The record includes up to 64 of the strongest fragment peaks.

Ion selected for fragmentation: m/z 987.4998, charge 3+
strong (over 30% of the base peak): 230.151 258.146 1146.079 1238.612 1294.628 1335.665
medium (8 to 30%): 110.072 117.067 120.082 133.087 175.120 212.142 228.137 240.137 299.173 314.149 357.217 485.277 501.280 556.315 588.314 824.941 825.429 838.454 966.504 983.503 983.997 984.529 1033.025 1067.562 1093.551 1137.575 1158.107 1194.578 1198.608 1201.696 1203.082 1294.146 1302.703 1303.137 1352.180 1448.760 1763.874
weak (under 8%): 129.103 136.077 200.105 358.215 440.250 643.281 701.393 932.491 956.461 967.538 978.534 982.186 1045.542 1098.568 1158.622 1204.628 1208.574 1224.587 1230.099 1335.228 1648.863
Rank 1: [+57.0215]-SLVQANPEVAMDSIIHMTQHISPTQR
Match confidence: 70%
Observed mass: 2959.478 Da
Assignments: immonium H = 110.072, a1 = 117.067, y1 = 175.120, internal QA = 200.105, internal VQ = 228.137, a2 = 230.151, b2-H2O = 240.137, b2 = 258.146, internal VQA = 299.173, internal QAN = 314.149, b3 = 357.217, b4 = 485.277, y4 = 501.280, b5 = 556.315, y5 = 588.314, internal PEVAMD = 643.281, y6 = 701.393, y14++ = 824.941, y7 = 838.454, y8 = 966.504, y17++ = 983.503, y17++ M+1 = 983.997, y18++ = 1033.025, y9 = 1067.562, y20-NH3++ = 1137.575, y20++ = 1146.079, y21-NH3++ = 1194.578, y10 = 1198.608, y21++ = 1203.082, y22-NH3++ = 1230.099, y22++ = 1238.612, y23-NH3++ = 1294.146, b12-H2O = 1294.628, y11 = 1335.665, y24++ = 1352.180, y12 = 1448.760, y14 = 1648.863, y15 = 1763.874

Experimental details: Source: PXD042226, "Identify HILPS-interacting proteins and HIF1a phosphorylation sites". The biological source of the sample is Homo sapiens. Conditions of this sample: material: RNA pull-down eluate; treatment: bait: biotinylated sense HILPS RNA. The digestion used trypsin. Instrument: Q Exactive, HCD.